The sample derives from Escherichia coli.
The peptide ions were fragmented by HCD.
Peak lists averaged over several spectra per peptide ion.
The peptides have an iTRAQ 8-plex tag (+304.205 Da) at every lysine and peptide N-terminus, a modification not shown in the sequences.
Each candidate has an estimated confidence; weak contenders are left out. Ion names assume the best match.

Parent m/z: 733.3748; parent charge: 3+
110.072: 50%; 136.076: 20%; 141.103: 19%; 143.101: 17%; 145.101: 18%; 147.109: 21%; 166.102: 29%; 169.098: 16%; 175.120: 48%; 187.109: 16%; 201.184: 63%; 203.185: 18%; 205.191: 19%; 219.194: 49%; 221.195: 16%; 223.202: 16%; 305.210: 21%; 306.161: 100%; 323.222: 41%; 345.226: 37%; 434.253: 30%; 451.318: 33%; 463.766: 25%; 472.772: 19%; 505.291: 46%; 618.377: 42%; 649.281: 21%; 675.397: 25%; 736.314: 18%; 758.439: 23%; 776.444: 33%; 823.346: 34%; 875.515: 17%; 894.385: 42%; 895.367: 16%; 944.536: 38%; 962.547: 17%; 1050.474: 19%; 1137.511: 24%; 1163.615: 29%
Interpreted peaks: 175.120 [y1+ +R], 306.161 [y2+ +M], 649.281 [y5+ +PMD], 736.314 [y6+ +S], 823.346 [y7+ +S], 894.385 [y8+ +A], 1050.474 [y10+ +GV], 1137.511 [y11+ +S], 434.253 [b1+ +E], 505.291 [b2+ +A], 618.377 [b3+ +I], 675.397 [b4+ +G], 776.444 [b5+ +T], 875.515 [b6+ +V], 962.547 [b7+ +S], 758.439 [b5-H2O+], 944.536 [b7-H2O+], 169.098 [internal VS-H2O], 187.109 [internal VS], 305.210 [whole tag]
Ranking:
1. EAIGTVSVSGVASSPMDMR | confident, 99%
Molecular formula: C84[13C]7H156N25[15N]O32S2
Protein: Uncharacterized protein YhcN (yhcN, P64614)
Taxon: Escherichia coli